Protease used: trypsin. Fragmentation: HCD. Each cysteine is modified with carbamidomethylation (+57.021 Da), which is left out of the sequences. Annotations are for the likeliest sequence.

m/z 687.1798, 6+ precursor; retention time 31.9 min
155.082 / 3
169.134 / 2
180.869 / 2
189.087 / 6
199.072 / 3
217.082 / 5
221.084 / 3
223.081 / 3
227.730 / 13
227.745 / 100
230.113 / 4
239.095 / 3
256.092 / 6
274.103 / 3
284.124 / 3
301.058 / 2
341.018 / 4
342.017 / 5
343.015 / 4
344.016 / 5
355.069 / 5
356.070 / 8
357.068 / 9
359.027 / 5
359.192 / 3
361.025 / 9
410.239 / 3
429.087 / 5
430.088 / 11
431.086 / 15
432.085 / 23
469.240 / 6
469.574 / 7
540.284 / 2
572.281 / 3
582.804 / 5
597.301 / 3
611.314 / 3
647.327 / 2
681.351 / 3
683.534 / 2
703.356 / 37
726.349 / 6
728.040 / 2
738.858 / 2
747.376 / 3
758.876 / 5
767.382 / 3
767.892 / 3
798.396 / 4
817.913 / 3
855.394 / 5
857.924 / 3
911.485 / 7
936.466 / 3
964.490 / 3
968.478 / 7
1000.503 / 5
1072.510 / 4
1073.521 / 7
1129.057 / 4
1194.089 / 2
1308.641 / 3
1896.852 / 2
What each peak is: 540.284 y4, 726.349 y6, 855.394 y7, 968.478 y8, 582.804 y10^2+, 611.314 y11^2+, 1308.641 y12, 703.356 y13^2+, 469.240 y13^3+, 767.382 y14^2+, 817.913 y15^2+, 217.082 b2, 274.103 b3, 798.396 b8, 911.485 b9, 1072.510 b22^2+, 1129.057 b23^2+, 758.876 y14-17^2+, 199.072 b2-18, 256.092 b3-18, 189.087 a2, 230.113 SAA internal, 284.124 PAD internal, 469.574 y13^3+ iso1
Candidates:
1) DTGLGEKPLPADATEQGHPSAAIQVTQPSGPVLEGEHVER (confidence 90%)
Monoisotopic mass: 4117.0352 Da
Share of listed intensity explained: 32%
Bond coverage: 16 of 39
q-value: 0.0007
Order taken from the database: D1-T2, L4-P8, P10-A22, Q24-V25, P31-V32, G35-E36, H37-R40